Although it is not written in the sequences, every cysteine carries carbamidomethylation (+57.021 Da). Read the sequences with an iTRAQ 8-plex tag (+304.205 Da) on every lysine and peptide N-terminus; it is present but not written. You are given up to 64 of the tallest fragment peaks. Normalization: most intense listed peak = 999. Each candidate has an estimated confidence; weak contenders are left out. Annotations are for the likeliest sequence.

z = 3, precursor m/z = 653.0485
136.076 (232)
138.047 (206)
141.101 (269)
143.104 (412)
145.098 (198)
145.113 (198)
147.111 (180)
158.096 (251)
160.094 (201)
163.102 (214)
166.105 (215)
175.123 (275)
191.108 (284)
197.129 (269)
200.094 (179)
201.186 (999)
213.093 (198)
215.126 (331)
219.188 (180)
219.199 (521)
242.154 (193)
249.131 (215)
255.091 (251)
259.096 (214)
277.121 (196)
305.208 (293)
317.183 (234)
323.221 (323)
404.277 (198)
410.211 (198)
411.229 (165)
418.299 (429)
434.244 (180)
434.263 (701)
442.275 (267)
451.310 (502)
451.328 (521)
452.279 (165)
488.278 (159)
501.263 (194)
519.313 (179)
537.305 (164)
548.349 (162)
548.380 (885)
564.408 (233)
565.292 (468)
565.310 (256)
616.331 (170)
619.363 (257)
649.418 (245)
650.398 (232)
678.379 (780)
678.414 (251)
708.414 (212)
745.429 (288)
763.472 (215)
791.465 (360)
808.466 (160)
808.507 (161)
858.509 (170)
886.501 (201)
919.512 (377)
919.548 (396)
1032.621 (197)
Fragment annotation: 451.31 y1 | 548.38 y2 | 649.42 y3 | 434.26 b1 | 565.29 b2 | 678.38 b3 | 791.47 b4 | 919.51 b5 | 1032.62 b6 | 537.31 a2 | 650.40 a3 | 763.47 a4
Peptide: EMLLQIFETPK
How sure: 99%
Modified residues: only the fixed ones | Bonds covered: 9 of 10 | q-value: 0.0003 | Observed mass: 1956.124 Da | Order taken from the database: F7-E8

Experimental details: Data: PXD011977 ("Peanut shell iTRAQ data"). The biological source of the sample is Arachis hypogaea. Conditions of this sample: run type: fraction series; material: shell; extract: high-pH reversed-phase peptide fraction; itraq channels: mixed treatment conditions. Peptides were produced with trypsin as the protease. Instrument for these spectra: TripleTOF 5600.